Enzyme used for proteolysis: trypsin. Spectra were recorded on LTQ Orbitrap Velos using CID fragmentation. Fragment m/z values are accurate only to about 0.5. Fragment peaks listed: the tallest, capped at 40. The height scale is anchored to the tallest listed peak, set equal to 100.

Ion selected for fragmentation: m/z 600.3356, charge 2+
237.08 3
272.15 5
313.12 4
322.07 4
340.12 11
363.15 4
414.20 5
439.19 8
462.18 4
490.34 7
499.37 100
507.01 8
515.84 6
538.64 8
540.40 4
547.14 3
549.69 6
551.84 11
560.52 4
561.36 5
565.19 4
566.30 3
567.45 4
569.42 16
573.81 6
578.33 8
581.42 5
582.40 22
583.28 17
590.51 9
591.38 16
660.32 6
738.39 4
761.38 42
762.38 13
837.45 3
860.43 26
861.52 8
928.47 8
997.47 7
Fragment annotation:
- 363.15: y3 +SEK
- 462.18: y4 +V
- 561.36: y5 +V
- 660.32: y6 +V
- 761.38: y7 +T
- 860.43: y8 +V
- 997.47: y9 +H
- 499.37: y9^2
- 549.69: y10^2 +T
- 340.12: b3 +TTH
- 439.19: b4 +V
- 738.39: b7 +TVV
- 837.45: b8 +V
- 272.15: y5-H2O^2
- 322.07: b3-H2O
- 591.38: precursor-H2O^2
- 762.38: y7 iso1
- 861.52: y8 iso1
Assignment: TTHVTVVVSEK
Chance of being right: 0.99
Monoisotopic mass: 1198.6558 Da; Share of listed intensity explained: 62%; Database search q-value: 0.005; Precursor neutral mass: 1198.657 Da; Stretches of unproven order: S9-K11